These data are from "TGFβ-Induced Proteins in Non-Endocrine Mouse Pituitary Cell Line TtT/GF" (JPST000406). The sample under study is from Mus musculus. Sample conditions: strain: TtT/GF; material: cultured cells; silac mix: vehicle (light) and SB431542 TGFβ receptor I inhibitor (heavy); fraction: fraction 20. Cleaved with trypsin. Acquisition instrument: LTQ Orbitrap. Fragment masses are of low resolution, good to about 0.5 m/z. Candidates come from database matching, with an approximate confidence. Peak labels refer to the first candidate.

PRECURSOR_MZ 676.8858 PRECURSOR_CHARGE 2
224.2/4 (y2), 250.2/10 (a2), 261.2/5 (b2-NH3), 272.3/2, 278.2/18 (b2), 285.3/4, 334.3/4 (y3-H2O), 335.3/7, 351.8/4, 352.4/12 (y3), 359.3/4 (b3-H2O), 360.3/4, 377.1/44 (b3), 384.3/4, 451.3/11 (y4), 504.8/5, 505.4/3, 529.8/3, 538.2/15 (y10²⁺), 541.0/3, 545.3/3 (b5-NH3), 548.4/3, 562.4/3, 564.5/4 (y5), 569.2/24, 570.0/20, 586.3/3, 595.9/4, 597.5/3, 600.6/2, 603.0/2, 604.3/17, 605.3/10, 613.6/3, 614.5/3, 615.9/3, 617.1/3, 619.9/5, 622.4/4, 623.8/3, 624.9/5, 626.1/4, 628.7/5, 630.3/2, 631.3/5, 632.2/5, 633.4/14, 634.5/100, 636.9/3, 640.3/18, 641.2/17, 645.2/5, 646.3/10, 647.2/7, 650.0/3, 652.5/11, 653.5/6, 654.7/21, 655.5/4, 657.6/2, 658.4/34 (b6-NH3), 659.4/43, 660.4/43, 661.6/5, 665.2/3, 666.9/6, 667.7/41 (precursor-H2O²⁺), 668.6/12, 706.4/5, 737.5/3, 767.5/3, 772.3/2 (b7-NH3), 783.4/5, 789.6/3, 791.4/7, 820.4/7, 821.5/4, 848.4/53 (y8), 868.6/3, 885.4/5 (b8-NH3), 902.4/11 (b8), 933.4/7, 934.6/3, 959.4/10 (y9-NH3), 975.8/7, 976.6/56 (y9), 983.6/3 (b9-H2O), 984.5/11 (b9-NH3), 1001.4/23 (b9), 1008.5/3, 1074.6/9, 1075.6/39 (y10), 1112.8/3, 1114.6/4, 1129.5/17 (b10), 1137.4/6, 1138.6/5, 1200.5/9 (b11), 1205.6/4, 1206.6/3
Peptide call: NYVQGINLVQAK[Label:13C(6)] (99%)
Explained intensity: 43% | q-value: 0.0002 | From protein: Large ribosomal subunit protein bL12m (Mrpl12, Q9DB15) | Location: 154-165 | Protein's organism: Mus musculus | Observed mass: 1351.757 Da